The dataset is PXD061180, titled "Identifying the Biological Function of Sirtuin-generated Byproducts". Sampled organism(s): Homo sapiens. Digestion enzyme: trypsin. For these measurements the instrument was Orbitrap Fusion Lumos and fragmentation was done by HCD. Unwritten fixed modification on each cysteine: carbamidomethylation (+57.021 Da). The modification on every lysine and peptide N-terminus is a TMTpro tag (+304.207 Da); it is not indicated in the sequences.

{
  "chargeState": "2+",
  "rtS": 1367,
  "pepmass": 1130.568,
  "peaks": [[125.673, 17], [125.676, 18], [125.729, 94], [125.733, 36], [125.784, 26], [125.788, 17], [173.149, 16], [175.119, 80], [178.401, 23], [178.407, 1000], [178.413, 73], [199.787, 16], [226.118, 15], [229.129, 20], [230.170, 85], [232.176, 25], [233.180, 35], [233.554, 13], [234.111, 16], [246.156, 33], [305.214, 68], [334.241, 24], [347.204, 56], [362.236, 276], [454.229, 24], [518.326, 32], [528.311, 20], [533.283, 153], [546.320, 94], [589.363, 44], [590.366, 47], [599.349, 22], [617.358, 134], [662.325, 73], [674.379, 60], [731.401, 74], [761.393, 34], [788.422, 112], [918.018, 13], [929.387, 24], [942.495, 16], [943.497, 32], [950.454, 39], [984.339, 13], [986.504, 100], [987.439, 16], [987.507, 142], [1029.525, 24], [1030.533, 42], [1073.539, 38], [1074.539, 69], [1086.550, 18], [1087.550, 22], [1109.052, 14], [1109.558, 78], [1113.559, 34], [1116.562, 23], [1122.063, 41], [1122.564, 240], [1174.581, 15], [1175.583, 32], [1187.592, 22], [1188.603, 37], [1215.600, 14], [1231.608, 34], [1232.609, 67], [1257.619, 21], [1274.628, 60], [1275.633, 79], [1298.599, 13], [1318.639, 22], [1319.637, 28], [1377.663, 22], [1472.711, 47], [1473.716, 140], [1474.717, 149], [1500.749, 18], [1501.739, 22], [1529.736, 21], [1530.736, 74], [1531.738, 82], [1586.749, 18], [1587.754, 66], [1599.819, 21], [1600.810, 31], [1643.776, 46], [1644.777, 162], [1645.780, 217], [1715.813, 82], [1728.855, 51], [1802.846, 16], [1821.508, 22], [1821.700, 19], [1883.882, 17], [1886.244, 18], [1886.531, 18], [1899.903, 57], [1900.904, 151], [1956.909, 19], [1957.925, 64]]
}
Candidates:
1) GPSAGGGPGSGTSPQVEWTAR: high, 99%
Calculated mass: 2259.1205 Da | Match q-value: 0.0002 | Precursor neutral mass: 2259.121 Da
Annotated peaks:
175.119	y1
229.129	y2-NH3
246.156	y2
305.214	intact tag
334.241	a1
347.204	y3
362.236	b1
454.229	internal PQVE
518.326	a3
528.311	b3-H2O
533.283	y4
546.320	b3
589.363	a4
599.349	b4-H2O
617.358	b4
662.325	y5
674.379	b5
731.401	b6
761.393	y6
788.422	b7
942.495	b9
986.504	y8
1029.525	b10
1073.539	y9
1086.550	b11
1087.550	b11 13C
1122.063	precursor-NH3++
1174.581	y10
1187.592	b12
1231.608	y11
1274.628	b13
1275.633	b13 13C
1318.639	y12
1319.637	y12 13C
1472.711	y14
1529.736	y15
1586.749	y16
1643.776	y17